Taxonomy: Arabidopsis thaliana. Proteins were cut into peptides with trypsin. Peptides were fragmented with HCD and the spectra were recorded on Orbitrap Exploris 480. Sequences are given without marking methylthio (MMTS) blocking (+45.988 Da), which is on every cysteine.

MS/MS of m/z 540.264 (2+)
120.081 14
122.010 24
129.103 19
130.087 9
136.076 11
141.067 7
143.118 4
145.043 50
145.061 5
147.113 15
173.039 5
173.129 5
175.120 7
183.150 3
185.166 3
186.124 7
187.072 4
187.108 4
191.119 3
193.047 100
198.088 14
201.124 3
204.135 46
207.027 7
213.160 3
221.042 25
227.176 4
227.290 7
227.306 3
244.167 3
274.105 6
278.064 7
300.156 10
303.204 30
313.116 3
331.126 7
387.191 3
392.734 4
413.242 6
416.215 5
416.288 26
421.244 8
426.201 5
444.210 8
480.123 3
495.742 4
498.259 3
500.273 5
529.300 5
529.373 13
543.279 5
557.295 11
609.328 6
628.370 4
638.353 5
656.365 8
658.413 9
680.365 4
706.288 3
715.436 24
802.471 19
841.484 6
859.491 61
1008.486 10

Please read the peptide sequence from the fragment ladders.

The precursor is at m/z 540.264, its charge is 2+, and its neutral mass is 1078.513 Da.

Start at 19.018 (water plus a proton) and follow the y series from the C-terminus:
y1 147.113: +128.095 = K
y2 204.135: +57.022 = G
y3 303.204: +99.069 = V
y4 416.288: +113.084 = L/I
y5 529.373: +113.085 = L/I
y6 658.413: +129.040 = E
y7 715.436: +57.023 = G
y8 802.471: +87.035 = S
y9 859.491: +57.020 = G
y10 1008.486: +148.995 = C(+45.99)
From the end of the y ladder to the whole peptide (MH+): 71.03 = A

Series: b; read from: N-terminus; start: a proton (1.007):
b2 221.042: +220.035 = a gap (could be A + C(+45.99), in either order)
b3 278.064: +57.022 = G

The sequence assigned to this spectrum is ACGSGEILVGK, and its computed mass is 1078.515 Da. The ladders do not distinguish L from I.

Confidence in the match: high
Assigned peaks:
m/z 193.047: a2
m/z 859.491: y9
m/z 204.135: y2
m/z 303.204: y3
m/z 416.288: y4
m/z 221.042: b2
m/z 715.436: y7
m/z 802.471: y8
m/z 129.103: y1-H2O
m/z 147.113: y1
m/z 529.373: y5
m/z 1008.486: y10
m/z 300.156: internal GEI
m/z 658.413: y6
m/z 130.087: y1-NH3
m/z 421.244: y9-H2O++
m/z 207.027: internal CG
m/z 186.124: y2-H2O
m/z 278.064: b3
m/z 331.126: internal GSGE
m/z 841.484: y9-H2O
m/z 413.242: internal GEIL
m/z 274.105: internal SGE
m/z 145.061: internal GS
m/z 187.108: y2-NH3
m/z 392.734: y8-H2O++
m/z 187.072: internal GE
m/z 495.742: y10-H2O++
m/z 227.176: internal IL
m/z 185.166: internal LV-CO
m/z 387.191: internal SGEI
m/z 213.160: internal LV